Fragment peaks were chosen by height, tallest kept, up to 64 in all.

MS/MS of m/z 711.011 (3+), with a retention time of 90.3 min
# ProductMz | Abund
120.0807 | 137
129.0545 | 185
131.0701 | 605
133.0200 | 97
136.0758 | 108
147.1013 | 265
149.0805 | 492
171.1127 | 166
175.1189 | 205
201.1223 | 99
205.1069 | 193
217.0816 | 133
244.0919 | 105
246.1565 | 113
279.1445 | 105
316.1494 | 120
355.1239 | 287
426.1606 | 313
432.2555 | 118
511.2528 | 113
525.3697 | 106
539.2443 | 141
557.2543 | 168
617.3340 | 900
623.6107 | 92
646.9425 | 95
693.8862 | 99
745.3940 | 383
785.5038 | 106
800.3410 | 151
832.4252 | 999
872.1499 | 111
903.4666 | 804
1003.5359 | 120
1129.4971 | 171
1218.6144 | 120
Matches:
- EAGDAIGEGLSEVASQGQSVAR: 0.99
Molecular formula: C86H143N27O36 | Theoretical neutral mass: 2130.0189 Da | Intensity explained: 64% | Cleavages seen: 11 of 21 | Protein: NAD(P)-binding domain-containing protein (AXG93_685s1050, A0A176WFE3) | Residues: 351-372 | Taxon: Marchantia polymorpha | Residues the ladder does not order: E1-I6, G7-G9, S11-E12, G17-Q18, S19-V20
Interpreted peaks:
- 175.12: y1
- 246.16: y2
- 432.26: y4
- 617.33: y6
- 745.39: y7
- 832.43: y8
- 903.47: y9
- 1218.61: y12
- 557.25: b6
- 800.34: b9
- 1129.50: b12
- 355.12: b4-H2O
- 426.16: b5-H2O
- 539.24: b6-H2O
- 171.11: internal-IG
- 201.12: internal-LS
- 217.08: internal-SE
- 244.09: internal-AGD
- 316.15: internal-SEV

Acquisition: The sample material stems from Marchantia polymorpha. Cleaved with trypsin. Acquisition details: instrument Orbitrap Exploris 480, fragmentation HCD.